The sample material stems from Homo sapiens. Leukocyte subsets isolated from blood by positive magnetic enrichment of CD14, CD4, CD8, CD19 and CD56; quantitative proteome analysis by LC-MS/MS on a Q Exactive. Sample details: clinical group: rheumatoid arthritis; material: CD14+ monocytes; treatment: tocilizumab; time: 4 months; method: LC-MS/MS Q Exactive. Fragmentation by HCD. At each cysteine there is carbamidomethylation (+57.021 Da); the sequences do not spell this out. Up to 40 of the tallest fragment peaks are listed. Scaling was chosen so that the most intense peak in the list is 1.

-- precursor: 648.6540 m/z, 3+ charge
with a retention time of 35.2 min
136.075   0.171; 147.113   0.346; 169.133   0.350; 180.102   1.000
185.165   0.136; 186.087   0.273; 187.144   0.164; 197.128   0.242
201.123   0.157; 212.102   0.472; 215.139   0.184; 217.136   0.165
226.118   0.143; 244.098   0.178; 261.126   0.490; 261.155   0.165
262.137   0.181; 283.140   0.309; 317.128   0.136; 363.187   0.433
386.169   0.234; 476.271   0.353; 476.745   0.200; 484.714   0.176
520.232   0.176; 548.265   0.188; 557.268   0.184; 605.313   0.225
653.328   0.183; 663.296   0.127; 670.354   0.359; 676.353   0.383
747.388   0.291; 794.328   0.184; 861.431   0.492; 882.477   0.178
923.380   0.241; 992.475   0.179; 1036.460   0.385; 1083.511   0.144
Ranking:
1. ANKQDLPNAMNAAEITDK (very strong, 99%)
Chemical formula: C80H134N24O30S
Monoisotopic mass: 1942.9418 Da
Precursor error: -0.9 ppm
Share of listed intensity explained: 45%
Cleavages seen: 12 of 17
Precursor neutral mass: 1942.940 Da
Labelled peaks:
136.075   0.171 [unassigned]; 147.113   0.346 [y1]; 169.133   0.350 [unassigned]; 180.102   1.000 [unassigned]
185.165   0.136 [unassigned]; 186.087   0.273 [b2]; 187.144   0.164 [unassigned]; 197.128   0.242 [unassigned]
201.123   0.157 [unassigned]; 212.102   0.472 [unassigned]; 215.139   0.184 [unassigned]; 217.136   0.165 [unassigned]
226.118   0.143 [unassigned]; 244.098   0.178 [unassigned]; 261.126   0.490 [unassigned]; 261.155   0.165 [unassigned]
262.137   0.181 [y2]; 283.140   0.309 [internal-PNA]; 317.128   0.136 [internal-NAM]; 363.187   0.433 [y3]
386.169   0.234 [internal-NAAE]; 476.271   0.353 [y4]; 476.745   0.200 [b9++]; 484.714   0.176 [unassigned]
520.232   0.176 [unassigned]; 548.265   0.188 [unassigned]; 557.268   0.184 [b5]; 605.313   0.225 [y5]
653.328   0.183 [b6-NH3]; 663.296   0.127 [unassigned]; 670.354   0.359 [b6]; 676.353   0.383 [y6]
747.388   0.291 [y7]; 794.328   0.184 [unassigned]; 861.431   0.492 [y8]; 882.477   0.178 [unassigned]
923.380   0.241 [unassigned]; 992.475   0.179 [y9]; 1036.460   0.385 [unassigned]; 1083.511   0.144 [unassigned]